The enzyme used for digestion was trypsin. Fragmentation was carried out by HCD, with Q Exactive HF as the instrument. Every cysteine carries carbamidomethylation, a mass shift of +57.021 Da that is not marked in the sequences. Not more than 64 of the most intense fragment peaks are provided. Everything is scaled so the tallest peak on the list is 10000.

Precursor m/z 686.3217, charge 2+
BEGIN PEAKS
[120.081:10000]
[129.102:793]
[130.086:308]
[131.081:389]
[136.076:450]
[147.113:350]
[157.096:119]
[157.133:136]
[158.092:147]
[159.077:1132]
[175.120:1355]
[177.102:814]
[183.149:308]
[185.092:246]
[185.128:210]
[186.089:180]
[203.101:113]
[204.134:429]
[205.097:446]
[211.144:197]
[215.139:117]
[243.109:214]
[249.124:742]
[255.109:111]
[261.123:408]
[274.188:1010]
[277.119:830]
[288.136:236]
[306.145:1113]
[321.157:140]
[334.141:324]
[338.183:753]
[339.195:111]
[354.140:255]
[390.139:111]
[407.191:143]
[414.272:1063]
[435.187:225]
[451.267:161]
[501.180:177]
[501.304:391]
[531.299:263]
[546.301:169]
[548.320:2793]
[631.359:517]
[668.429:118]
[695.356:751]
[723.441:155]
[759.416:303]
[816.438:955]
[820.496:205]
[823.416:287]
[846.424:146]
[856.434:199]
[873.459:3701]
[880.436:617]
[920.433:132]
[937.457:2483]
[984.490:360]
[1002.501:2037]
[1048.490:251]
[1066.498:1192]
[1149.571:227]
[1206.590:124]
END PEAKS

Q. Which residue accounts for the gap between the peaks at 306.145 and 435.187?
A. Peak-to-peak difference 129.042; matches glutamate (E), residue mass 129.043.

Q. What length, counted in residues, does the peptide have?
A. 12 residues long.

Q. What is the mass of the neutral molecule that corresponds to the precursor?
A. Multiplying (m/z − 1.00728) by 2 gives a neutral mass of 1370.629 Da.

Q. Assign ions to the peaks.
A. 120.081 imm F; 131.081 a2; 136.076 imm Y; 158.092 y1-NH3; 159.077 b2; 175.120 y1; 177.102 GF-CO internal; 183.149 PL-CO internal; 186.089 GQ internal; 205.097 GF internal; 211.144 PL internal; 243.109 GGQ internal; 249.124 FE-CO internal; 277.119 FE internal; 288.136 b3-H2O; 306.145 b3; 321.157 y2-NH3; 334.141 GFE internal; 338.183 y2; 407.191 a4; 435.187 b4; 451.267 y3; 548.320 y4; 631.359 y5-CH4SO; 695.356 y5; 759.416 y6-CH4SO; 816.438 y7-CH4SO; 823.416 y6; 873.459 y8-CH4SO; 880.436 y7; 920.433 y8-NH3; 937.457 y8; 1002.501 y9-CH4SO; 1048.490 y9-H2O; 1066.498 y9; 1149.571 y10-CH4SO; 1206.590 y11-CH4SO

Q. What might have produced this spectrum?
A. TGFEGGQM[Oxidation]PLYR
ID confidence: 99%

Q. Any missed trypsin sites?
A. Count: 0.

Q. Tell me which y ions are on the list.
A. y1, y2, y3, y4, y5, y6, y7, y8 and y9.

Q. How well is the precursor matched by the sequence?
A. theoretical_mz=686.3217; error=0.0 ppm.

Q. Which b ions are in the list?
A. b2, b3 and b4.